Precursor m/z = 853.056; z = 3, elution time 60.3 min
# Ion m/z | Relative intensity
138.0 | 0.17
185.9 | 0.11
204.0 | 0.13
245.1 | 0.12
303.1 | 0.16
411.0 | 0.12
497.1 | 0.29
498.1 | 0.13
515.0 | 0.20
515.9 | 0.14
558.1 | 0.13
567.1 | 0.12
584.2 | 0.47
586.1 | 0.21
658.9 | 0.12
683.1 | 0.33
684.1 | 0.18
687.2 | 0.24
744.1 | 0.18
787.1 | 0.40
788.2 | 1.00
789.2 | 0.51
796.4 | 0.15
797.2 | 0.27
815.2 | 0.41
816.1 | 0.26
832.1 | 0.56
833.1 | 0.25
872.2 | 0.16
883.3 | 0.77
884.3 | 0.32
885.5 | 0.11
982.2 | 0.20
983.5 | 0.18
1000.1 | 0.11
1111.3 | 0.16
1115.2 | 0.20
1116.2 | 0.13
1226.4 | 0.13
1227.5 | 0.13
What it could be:
#1 RQDDATGAGQDSEN[Deamidated]EVSLVSGHQR [90%]
Modifications: deamidation on N14
Calculated monoisotopic mass: 2556.1437 Da
Protein match: Ankyrin-1 (ANK1, P16157)
Residues: 1655-1678
Protein's organism: Homo sapiens
Observed mass: 2556.146 Da
Residues the ladder does not order: R1-D4, Q10-D11, S12-E13, G21-H22, Q23-R24
Annotated peaks:
- 303.1: y2
- 497.1: y4
- 498.1: y4 isotope
- 515.0: b4
- 558.1: b11(2+) or a5
- 567.1: y5-17
- 584.2: y5
- 586.1: b5
- 683.1: y6
- 684.1: y6 isotope
- 687.2: b6
- 744.1: b7
- 787.1: a8
- 788.2: b15(2+)
- 796.4: y7
- 797.2: b8-18
- 815.2: b8
- 816.1: b8 isotope
- 872.2: b9
- 883.3: y8
- 884.3: y8 isotope
- 982.2: b10-18 or y9
- 1111.3: y10
- 1115.2: b11
- 1116.2: b11 isotope
- 1226.4: y11

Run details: The origin of the sample is Homo sapiens. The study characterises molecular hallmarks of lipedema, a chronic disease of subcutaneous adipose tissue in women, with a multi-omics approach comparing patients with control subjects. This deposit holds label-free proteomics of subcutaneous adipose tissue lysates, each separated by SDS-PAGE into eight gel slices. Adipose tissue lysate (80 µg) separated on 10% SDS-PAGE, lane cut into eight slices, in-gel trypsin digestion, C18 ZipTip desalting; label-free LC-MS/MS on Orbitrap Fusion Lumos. Sample conditions: run type: fraction series; material: subcutaneous adipose tissue; fraction: gel slice 1. Protease used: trypsin. Instrument used: Orbitrap Fusion Lumos. Low-resolution MS/MS; allow 0.5 m/z on fragment masses.